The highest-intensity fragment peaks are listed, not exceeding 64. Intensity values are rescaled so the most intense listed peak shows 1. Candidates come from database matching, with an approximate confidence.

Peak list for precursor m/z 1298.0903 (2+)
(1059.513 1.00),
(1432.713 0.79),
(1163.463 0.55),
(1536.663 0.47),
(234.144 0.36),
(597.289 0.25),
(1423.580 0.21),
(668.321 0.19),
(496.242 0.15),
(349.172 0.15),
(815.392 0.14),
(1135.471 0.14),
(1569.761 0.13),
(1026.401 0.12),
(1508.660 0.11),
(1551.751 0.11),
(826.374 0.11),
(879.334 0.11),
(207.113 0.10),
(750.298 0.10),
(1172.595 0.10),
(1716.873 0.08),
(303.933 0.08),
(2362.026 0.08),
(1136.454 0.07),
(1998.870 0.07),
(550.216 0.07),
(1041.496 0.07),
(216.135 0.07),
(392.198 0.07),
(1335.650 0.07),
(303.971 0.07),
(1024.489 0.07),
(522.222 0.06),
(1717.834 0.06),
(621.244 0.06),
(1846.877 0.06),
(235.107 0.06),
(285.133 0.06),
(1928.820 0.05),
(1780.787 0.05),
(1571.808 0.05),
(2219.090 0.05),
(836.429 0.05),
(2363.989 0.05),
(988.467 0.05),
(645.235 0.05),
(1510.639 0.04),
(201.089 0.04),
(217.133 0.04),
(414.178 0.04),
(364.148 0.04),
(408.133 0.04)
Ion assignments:
  234.144 y2+ +SK
  349.172 y3+ +D
  496.242 y4+ +F
  597.289 y5+ +T
  668.321 y6+ +A
  815.392 y7+ +F
  1059.513 y9+ +PF
  1172.595 y10+ +I
  1335.650 y11+ +Y
  1432.713 y12+ +P
  1569.761 y13+ +H
  235.107 b2+ +AY
  364.148 b3+ +E
  550.216 b5+ +DA
  621.244 b6+ +A
  750.298 b7+ +E
  879.334 b8+ +E
  1026.401 b9+ +F
  1163.463 b10+ +H
  1423.580 b12+ +PY
  1536.663 b13+ +I
  1780.787 b15+ +PF
  1998.870 b17+ +FA
  2362.026 b20+ +TFD
  216.135 y2-H2O+
  1041.496 y9-H2O+
  1551.751 y13-H2O+
  207.113 a2+
  522.222 a5+
  1135.471 a10+
  1508.660 a13+
  285.133 int(FH)
  392.198 int(PFF)
  414.178 int(EFH)
Top hit: AYEDAAEEFHPYIPFFATFDSK
Confidence in the match: near certain
Chemical formula: C124H163N25O37
Precursor error: +0.7 ppm
Explained intensity: 85%
Cleavages seen: 17 of 21
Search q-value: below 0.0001
Protein: Calsequestrin-1 (Casq1, O09165)
Protein positions: 196-217
Organism: Mus musculus
Measured neutral mass: 2594.166 Da
Order not shown by the fragments: A1-Y2, D4-A5, P14-F15, S21-K22

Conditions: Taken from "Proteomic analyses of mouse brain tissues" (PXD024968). The sample is from Mus musculus. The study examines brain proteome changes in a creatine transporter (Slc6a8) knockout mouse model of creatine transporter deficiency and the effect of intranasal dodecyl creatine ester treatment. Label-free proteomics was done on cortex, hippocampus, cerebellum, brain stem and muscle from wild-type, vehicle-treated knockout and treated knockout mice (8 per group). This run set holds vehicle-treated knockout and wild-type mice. The proteins were cleaved with trypsin. Instrument and fragmentation method: Q Exactive HF, HCD.